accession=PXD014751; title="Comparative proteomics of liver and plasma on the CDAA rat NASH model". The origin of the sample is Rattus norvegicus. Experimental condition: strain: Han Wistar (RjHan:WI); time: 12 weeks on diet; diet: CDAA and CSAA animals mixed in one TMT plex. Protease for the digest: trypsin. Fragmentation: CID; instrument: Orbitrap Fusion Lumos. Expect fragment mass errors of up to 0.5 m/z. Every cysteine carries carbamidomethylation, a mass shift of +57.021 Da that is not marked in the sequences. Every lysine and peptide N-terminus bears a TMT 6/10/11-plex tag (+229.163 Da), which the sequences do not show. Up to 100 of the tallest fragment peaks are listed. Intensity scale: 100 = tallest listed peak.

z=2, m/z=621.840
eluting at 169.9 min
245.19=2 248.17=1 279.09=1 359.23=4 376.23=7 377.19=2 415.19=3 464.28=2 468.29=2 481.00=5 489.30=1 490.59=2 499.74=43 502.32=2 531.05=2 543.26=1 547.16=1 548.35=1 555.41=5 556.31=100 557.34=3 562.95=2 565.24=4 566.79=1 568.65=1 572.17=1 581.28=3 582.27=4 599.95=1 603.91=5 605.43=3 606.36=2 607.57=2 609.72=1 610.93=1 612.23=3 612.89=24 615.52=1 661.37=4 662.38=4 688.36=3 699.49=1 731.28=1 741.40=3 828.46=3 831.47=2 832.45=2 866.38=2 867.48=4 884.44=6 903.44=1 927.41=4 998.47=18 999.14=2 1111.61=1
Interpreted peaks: {"245.19": "y2", "688.36": "y7", "884.44": "y9", "359.23": "b1", "555.41": "b3", "612.23": "b4", "741.40": "b5", "927.41": "b7", "998.47": "b8", "1111.61": "b9", "866.38": "y9-H2O", "612.89": "parent-H2O^2+"}
Best hit: EPVGEGEALL [0.99]
PTMs: only the fixed ones
Cleavages seen: 7 of 9
Residues the ladder does not order: P2-V3, G6-E7